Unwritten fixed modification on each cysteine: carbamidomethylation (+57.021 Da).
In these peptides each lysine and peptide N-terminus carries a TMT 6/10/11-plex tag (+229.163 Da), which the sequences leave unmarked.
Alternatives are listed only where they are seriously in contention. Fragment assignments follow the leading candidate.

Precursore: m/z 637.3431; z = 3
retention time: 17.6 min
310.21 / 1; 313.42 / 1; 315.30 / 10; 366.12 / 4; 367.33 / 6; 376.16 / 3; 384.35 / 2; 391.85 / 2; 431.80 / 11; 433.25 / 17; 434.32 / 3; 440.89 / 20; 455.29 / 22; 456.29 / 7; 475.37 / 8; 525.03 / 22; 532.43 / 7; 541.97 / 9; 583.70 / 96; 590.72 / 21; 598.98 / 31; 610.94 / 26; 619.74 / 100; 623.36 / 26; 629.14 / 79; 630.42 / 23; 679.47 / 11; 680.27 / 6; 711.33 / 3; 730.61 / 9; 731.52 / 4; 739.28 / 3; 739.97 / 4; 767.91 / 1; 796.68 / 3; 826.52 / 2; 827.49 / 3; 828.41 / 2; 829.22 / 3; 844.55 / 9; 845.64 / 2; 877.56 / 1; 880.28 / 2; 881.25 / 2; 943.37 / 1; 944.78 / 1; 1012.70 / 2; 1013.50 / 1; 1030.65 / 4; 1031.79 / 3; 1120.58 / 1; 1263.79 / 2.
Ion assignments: {"y_4": 629.14, "b_7-H2O++": 525.03, "b_2-H3PO4": 455.29, "b_8++": 590.72, "b_5++": 440.89, "y_2": 433.25, "y_11++": 679.47, "b_5-H2O++": 431.80, "y_4++": 315.30, "y_6": 844.55, "b_8-H3PO4++": 541.97, "y_5 or b_11-H2O++": 730.61, "b_6-H2O++": 475.37, "b_2-H3PO4 iso1": 456.29, "y_3": 532.43, "y_5++": 366.12, "y_8": 1030.65, "y_6-NH3": 827.49, "y_8 iso1": 1031.79, "y_2 iso1": 434.32, "b_11++": 739.28, "b_5-H3PO4++": 391.85, "y_6 iso1": 845.64, "b_5": 880.28, "y_6-H2O": 826.52, "y_6-NH3 iso1": 828.41, "b_5 iso1": 881.25}
Candidates, best first:
1. RS[Phospho]PTESVNTPVGK (0.95)
Modified residues: phosphorylation on S2
Chemical formula: C73[13C]8H139N20[15N]2O28P
Monoisotopic mass: 1909.0076 Da
Intensity explained: 46%
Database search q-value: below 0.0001
Protein match: MAP kinase-activating death domain protein (MADD, Q8WXG6)
Location: 1058-1070
Residues whose order the peaks leave open: R1-S2, P3-E5, S6-V7, G12-K13

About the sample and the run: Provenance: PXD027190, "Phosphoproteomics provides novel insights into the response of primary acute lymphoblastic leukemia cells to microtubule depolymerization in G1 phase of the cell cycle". Sample from Homo sapiens. The study asks which protein expression and phosphorylation changes follow microtubule depolymerization by vincristine in G1-phase primary acute lymphoblastic leukemia cells. Elutriated G1 cells were treated with vehicle or vincristine for 12 h, with or without palbociclib pretreatment to block death induction, in biological triplicate and measured by TMT-multiplexed phosphoproteomics and total proteomics. The sample: strain: ALL-5 primary acute lymphoblastic leukemia cells; material: cells (G1 phase, elutriated); health: acute lymphoblastic leukemia; medium: Iscove's Modified Dulbecco's Medium with supplements; extract: phosphopeptide enriched (TiO2 and Fe-NTA). Peptides were generated by digestion with trypsin. Spectrometer: Orbitrap Fusion Lumos. MS2 resolution: low (0.5 m/z tolerance).